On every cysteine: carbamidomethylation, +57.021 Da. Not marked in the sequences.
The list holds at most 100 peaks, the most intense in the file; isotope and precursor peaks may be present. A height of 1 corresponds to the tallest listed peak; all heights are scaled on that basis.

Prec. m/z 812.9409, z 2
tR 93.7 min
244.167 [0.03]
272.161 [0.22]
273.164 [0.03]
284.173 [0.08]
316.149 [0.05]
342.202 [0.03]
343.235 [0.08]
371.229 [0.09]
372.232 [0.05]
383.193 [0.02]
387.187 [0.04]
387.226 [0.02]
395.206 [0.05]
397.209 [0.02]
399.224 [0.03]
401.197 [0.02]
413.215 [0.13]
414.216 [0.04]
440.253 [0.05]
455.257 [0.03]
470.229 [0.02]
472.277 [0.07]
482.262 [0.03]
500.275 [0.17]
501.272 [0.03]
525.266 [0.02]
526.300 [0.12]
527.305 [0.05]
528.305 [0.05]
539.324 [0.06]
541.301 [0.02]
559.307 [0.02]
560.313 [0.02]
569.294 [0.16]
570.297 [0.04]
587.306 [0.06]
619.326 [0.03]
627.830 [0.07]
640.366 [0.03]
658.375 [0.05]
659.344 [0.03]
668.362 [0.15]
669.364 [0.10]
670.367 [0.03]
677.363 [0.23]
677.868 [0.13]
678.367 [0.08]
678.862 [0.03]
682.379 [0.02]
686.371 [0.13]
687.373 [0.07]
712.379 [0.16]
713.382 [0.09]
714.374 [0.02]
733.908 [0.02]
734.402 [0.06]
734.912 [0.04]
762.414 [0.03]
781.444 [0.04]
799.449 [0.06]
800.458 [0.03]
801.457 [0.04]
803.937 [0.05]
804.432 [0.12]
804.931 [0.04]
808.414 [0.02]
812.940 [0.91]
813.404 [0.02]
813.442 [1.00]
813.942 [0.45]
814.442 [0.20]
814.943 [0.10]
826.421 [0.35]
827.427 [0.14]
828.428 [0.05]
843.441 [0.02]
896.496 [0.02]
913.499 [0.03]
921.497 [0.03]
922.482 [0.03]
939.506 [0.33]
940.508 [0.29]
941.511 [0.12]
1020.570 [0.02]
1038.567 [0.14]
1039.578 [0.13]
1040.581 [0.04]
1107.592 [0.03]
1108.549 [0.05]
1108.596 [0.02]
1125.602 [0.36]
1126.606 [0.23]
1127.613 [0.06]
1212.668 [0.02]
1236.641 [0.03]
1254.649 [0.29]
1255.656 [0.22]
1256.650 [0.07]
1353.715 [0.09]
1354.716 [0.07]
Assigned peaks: 284.173 y2 +HK; 413.215 y3 +E; 526.300 y4 +L; 712.379 y5 +W; 826.421 y6 +N; 939.506 y7 +I; 1038.567 y8 +V; 1125.602 y9 +S; 1254.649 y10 +E; 627.830 y10^2; 1353.715 y11 +V; 677.363 y11^2; 733.908 y12^2 +I; 762.414 y13^2 +G; 272.161 b3 +TGI; 371.229 b4 +V; 500.275 b5 +E; 587.306 b6 +S; 686.371 b7 +V; 799.449 b8 +I; 913.499 b9 +N; 1212.668 b11 +WL; 395.206 y3-H2O; 808.414 y6-H2O; 921.497 y7-H2O; 922.482 y7-NH3; 1020.570 y8-H2O; 1107.592 y9-H2O; 1236.641 y10-H2O; 482.262 b5-H2O; 569.294 b6-H2O; 668.362 b7-H2O; 781.444 b8-H2O; 244.167 a3; 343.235 a4; 472.277 a5; 559.307 a6; 658.375 a7; 803.937 p-H2O^2; 804.432 p-NH3^2; 812.940 p^2; 316.149 int VES; 342.202 int IVE; 399.224 int GIVE; 414.216 int INW; 273.164 b3 M+1; 372.232 b4 M+1; 527.305 y4 M+1; 570.297 b6-H2O M+1; 669.364 b7-H2O M+1; 670.367 b7-H2O M+2; 677.868 y11^2 M+1; 678.367 y11^2 M+2; 678.862 y11^2 M+3; 687.373 b7 M+1; 713.382 y5 M+1; 800.458 b8 M+1; 804.931 p-NH3^2 M+1; 813.442 p^2 M+1; 813.942 p^2 M+2; 814.442 p^2 M+3; 827.427 y6 M+1; 828.428 y6 M+2; 940.508 y7 M+1; 941.511 y7 M+2; 1039.578 y8 M+1; 1040.581 y8 M+2; 1108.596 y9-H2O M+1; 1126.606 y9 M+1; 1127.613 y9 M+2; 1255.656 y10 M+1; 1256.650 y10 M+2; 1354.716 y11 M+1
Top candidate: TGIVESVINWLEHK
Estimated probability: 99%
Theoretical neutral mass: 1623.8621 Da; Cleavages seen: 12 of 13; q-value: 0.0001

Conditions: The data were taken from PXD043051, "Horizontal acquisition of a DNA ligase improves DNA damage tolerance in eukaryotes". Sample source (organism): Adineta vaga. Sample details: material: whole animal soluble protein extract. Proteins were subjected to digestion with trypsin. Instrument for these spectra: timsTOF Pro.